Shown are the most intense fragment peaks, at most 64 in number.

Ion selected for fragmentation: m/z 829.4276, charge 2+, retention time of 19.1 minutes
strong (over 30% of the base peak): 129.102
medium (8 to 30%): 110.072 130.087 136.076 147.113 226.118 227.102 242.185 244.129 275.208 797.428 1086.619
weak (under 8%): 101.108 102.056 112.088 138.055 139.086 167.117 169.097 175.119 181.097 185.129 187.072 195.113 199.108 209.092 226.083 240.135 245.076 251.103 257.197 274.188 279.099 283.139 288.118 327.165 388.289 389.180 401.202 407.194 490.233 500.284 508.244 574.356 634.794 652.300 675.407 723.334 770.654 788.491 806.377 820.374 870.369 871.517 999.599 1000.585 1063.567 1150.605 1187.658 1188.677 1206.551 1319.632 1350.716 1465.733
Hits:
1) KDYTSGAM(+15.99)LTGELKK	0.99
Modified residues: oxidation on M8; Formula: C71H120N18O25S; Theoretical neutral mass: 1656.8393 Da; Precursor mass error: +0.8 ppm; From protein: Tryptophan--tRNA ligase, cytoplasmic (WARS1, P23381); Taxon: Homo sapiens; Order not fixed by the main ion series: K1-D2, G11-E12
Explained peaks: [(101.108, "a1"), (102.056, "E immonium"), (129.102, "y1-H2O"), (130.087, "y1-NH3"), (136.076, "Y immonium"), (147.113, "y1"), (226.118, "b2-H2O"), (227.102, "b2-NH3"), (244.129, "b2"), (257.197, "y2-H2O"), (275.208, "y2"), (288.118, "int(TGE)"), (388.289, "y3"), (389.180, "b3-H2O"), (401.202, "int(LTGE)"), (407.194, "b3"), (490.233, "b4-H2O"), (508.244, "b4"), (574.356, "y5"), (652.300, "b6"), (675.407, "y6"), (723.334, "b7"), (788.491, "y7"), (797.428, "p-CH4SO(2+)"), (870.369, "b8"), (1063.567, "y10"), (1086.619, "y11-CH4SO"), (1150.605, "y11")]

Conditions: Species sampled: Homo sapiens. The sample: material: primary fibroblasts; treatment: untreated control; extract: cytoplasmic fraction; method: LC-MS/MS data-dependent, Q Exactive, label-free. Protein cleavage by trypsin. Peptide fragmentation: HCD.